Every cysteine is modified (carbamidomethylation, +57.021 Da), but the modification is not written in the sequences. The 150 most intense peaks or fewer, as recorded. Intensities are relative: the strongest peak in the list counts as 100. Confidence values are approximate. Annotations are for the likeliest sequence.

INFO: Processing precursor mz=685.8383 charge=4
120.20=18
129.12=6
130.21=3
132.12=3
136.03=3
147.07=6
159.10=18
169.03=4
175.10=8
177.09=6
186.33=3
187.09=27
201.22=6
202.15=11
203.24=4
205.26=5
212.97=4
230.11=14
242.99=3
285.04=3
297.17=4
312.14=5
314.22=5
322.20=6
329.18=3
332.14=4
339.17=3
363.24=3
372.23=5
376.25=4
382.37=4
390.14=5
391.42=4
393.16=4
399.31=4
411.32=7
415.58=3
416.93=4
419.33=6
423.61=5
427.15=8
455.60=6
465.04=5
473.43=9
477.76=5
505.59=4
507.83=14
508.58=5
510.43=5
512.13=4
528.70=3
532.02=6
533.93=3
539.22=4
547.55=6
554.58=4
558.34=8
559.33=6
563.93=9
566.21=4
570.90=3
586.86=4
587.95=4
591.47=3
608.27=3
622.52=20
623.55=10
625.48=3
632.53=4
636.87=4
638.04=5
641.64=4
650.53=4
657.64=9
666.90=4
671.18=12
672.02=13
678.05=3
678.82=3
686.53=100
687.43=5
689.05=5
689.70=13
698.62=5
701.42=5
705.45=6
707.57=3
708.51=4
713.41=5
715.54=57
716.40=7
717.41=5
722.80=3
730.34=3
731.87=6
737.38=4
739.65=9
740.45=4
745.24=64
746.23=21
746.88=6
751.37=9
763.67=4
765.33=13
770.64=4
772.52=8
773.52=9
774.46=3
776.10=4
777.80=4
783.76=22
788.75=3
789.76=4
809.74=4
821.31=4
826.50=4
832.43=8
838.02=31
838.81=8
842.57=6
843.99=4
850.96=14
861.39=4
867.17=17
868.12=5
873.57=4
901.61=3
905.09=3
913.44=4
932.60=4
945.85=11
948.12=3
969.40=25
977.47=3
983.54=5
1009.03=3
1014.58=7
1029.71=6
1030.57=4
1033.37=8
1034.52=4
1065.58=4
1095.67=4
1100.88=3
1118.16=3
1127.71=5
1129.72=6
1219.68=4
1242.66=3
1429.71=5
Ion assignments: 175.10 y1, 312.14 y2, 411.32 y3, 558.34 y4, 772.52 y6, 1014.58 y9, 1129.72 y10, 622.52 y11++, 672.02 y12++, 1429.71 y13, 715.54 y13++, 765.33 y14++, 867.17 y16++, 969.40 y18++, 745.24 y21+++, 783.76 y22+++, 838.02 y23+++, 230.11 b1, 393.16 b2, 861.39 b7, 1065.58 b9, 202.15 a1, 1033.37 y19++ or b19-H2O++, 120.20 Imm-F, 136.03 Imm-Y, 159.10 Imm-W
Best match: [+43.0058]-WYDPAKGFGFVSVNDGGKDVFVHR
Certainty: tentative, 55%
Next best: WYDPAK[+43.0058]GFGFVSVNDGGKDVFVHR (speculative, 10%)
These differ only in where the modification sits.

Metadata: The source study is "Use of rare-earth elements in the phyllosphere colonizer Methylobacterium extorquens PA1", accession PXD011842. Taxonomy: Methylorubrum extorquens PA1. The proteins underwent trypsin digestion. How were the spectra acquired? On Orbitrap Fusion, using HCD. Fragment m/z values are accurate only to about 0.5.